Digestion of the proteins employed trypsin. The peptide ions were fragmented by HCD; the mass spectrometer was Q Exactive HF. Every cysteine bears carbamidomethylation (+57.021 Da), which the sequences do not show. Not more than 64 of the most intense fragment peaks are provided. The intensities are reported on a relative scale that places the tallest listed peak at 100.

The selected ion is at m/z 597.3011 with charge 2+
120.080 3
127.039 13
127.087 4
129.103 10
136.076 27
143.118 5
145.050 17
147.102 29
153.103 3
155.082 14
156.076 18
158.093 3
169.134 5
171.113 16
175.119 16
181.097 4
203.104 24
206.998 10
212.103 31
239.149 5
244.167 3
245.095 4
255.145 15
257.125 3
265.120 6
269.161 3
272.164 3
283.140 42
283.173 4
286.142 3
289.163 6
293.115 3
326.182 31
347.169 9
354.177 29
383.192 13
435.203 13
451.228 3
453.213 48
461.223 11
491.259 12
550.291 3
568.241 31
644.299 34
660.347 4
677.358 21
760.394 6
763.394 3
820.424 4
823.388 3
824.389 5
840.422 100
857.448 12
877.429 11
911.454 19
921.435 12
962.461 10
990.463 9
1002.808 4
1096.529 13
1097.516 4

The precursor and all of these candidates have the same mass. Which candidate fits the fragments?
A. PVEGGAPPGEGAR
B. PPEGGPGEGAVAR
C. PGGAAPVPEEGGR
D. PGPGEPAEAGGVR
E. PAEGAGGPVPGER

PGGAAPVPEEGGR, labeled C.

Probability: 0.99
Fragment matches: y8 at 840.422, b4 at 283.140, y6 at 644.299, b3 at 212.103, a5 at 326.182, b5 at 354.177, y9 at 911.454, y1 at 175.119, a4 at 255.145, b2 at 155.082, y12 at 1096.529, b11 at 962.461, y3 at 289.163, a2 at 127.087, y1-NH3 at 158.093, internal GGAA at 257.125, b7 at 550.291, y8-NH3 at 823.388, b6 at 451.228